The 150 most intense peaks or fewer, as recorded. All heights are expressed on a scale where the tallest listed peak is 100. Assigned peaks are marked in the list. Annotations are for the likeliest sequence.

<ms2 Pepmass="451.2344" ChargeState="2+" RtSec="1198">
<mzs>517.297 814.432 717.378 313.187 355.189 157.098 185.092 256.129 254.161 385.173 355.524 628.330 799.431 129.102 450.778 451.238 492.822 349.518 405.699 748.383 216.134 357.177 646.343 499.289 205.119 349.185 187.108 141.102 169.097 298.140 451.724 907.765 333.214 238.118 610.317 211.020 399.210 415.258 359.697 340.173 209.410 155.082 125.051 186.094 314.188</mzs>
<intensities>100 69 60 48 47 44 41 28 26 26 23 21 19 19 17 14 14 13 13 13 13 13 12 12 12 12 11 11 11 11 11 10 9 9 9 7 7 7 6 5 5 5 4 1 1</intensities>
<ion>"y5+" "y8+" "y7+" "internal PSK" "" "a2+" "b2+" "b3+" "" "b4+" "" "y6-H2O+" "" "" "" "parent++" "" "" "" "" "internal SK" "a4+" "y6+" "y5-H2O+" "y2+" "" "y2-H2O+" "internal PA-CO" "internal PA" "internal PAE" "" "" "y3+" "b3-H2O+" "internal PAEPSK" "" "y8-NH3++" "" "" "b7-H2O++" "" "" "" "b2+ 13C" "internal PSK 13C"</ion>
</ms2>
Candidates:
#1 SPAEPSKSV [0.99]
Modifications: none
Molecular formula: C38H64N10O15
Monoisotopic mass: 900.4553 Da
Error: -1.1 ppm
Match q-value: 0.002
Source protein: Transcription factor HIVEP3 (HIVEP3, Q5T1R4)
Observed mass: 900.454 Da
Order taken from the database: P5-S6, S8-V9

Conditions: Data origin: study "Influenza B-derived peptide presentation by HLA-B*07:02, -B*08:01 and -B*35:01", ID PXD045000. Species of origin: Homo sapiens. Conditions of this sample: strain: C1R.B*07:02; material: B-lymphoblastoid cells; genotype: transfected with HLA-B*07:02; treatment: uninfected; extract: HLA class I peptides immunopurified with W6/32 antibody; fraction: pool 4. No protease digestion was performed before the peptides were measured. These spectra were measured on Q Exactive.